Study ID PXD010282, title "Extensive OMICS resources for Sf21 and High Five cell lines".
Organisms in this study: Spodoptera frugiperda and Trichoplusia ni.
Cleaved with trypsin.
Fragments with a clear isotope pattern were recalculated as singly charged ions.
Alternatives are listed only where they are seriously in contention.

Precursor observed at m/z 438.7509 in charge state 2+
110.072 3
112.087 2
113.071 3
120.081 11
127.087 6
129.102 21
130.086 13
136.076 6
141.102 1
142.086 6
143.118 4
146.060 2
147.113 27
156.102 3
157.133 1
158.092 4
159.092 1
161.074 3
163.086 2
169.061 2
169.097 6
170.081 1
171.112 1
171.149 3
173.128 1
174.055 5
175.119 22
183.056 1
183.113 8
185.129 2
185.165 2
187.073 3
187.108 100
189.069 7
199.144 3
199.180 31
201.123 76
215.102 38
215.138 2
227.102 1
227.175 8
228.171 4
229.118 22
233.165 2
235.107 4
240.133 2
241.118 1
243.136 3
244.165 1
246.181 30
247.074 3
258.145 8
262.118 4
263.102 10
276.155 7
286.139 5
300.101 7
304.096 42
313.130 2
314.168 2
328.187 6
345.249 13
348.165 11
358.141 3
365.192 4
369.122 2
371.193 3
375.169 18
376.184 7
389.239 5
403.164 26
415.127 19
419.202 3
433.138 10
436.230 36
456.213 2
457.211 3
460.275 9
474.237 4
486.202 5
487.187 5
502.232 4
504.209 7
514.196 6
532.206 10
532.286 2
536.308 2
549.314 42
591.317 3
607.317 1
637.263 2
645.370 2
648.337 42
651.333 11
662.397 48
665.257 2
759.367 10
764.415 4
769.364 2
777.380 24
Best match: DVLLAW[Trp->Kynurenin]R
ID confidence: probable
Mods: oxidation to kynurenine on W6; Formula: C40H65N11O11; Calculated monoisotopic mass: 875.4865 Da; Precursor error: +0.8 ppm; Neutral mass: 875.487 Da
Assignments:
112.087 immonium R-NH3
158.092 y1-NH3
159.092 immonium W
175.119 y1
187.108 a2
215.102 b2
328.187 b3
348.165 y2-NH3
365.192 y2
419.202 y3-NH3
436.230 y3
532.286 y4-NH3
549.314 y4
645.370 y5-NH3
662.397 y5